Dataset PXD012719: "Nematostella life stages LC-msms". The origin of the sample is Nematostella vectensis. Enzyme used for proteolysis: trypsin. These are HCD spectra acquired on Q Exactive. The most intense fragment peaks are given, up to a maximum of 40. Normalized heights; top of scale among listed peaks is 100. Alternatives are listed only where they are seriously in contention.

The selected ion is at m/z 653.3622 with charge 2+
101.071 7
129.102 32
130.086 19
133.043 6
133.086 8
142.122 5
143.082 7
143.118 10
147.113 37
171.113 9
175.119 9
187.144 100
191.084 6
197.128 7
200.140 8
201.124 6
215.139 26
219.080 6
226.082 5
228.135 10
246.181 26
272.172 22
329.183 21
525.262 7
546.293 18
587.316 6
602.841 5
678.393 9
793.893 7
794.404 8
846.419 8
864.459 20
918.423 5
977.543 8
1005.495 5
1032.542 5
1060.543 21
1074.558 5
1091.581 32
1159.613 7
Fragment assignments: 129.102 (y1-H2O) | 130.086 (y1-NH3) | 147.113 (y1) | 187.144 (a2) | 197.128 (b2-H2O) | 200.140 (int. IN-CO) | 215.139 (b2) | 228.135 (int. IN) | 246.181 (y2) | 329.183 (b3) | 546.293 (y9²⁺) | 602.841 (y10²⁺) | 678.393 (y5) | 864.459 (y7) | 977.543 (y8) | 1032.542 (a9) | 1060.543 (b9) | 1074.558 (y9-NH3) | 1091.581 (y9) | 1159.613 (b10)
Best hit: TINLADRFEVK
Estimated confidence: almost certain, 99%
Lower-ranked matches: none
Modifications: none | Calculated monoisotopic mass: 1304.7089 Da | Error: +0.8 ppm | Cleavages seen: 7 of 10 | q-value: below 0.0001 | Protein: Pre-mRNA-processing factor 19 (NEMVEDRAFT_v1g199033, A7RLW2) | Residues: 433-443 | Species: Nematostella vectensis